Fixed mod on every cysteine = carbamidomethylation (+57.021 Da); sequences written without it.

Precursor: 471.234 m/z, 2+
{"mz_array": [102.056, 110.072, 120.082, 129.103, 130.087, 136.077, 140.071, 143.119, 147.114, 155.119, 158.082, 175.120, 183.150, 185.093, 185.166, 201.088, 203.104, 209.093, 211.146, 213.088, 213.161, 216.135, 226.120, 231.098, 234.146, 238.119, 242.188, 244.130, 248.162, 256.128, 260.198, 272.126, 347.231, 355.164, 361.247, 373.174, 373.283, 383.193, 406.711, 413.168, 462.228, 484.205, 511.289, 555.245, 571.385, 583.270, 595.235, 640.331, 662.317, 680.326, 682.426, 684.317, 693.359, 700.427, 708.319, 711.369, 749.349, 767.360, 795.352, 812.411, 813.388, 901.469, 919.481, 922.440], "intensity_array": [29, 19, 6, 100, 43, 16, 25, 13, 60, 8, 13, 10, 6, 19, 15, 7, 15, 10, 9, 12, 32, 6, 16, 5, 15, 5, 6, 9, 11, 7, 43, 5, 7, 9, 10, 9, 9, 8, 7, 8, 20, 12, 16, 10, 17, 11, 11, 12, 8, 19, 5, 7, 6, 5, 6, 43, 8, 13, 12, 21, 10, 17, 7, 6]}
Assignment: ETAEAALSK with a sodium ion in place of a proton (+21.982 Da) (unlocalised)
Estimated confidence: strong
Protein match: Heat shock protein SSC1, mitochondrial (SSC1, P83784); Position in protein: 154-162
Fragment assignments: 147.114 is y1, 234.146 is y2, 347.231 is y3, 640.331 is y6, 711.369 is y7, 812.411 is y8, 406.711 is y8^2, 231.098 is b2, 595.235 is b6, 708.319 is b7, 795.352 is b8, 129.103 is y1-H2O, 130.087 is y1-NH3, 216.135 is y2-H2O, 693.359 is y7-H2O, 213.088 is b2-H2O, 102.056 is a1, 203.104 is a2, 680.326 is a7, 767.360 is a8, 462.228 is precursor-H2O^2

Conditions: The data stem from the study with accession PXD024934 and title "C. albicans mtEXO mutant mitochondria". Sample species: Candida albicans. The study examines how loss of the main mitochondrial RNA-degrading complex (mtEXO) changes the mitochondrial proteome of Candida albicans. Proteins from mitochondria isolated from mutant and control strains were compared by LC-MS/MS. Conditions of this sample: material: isolated mitochondria; extract: FASP trypsin digest. The proteins were cleaved with trypsin. Instrument: LTQ Orbitrap Elite, HCD.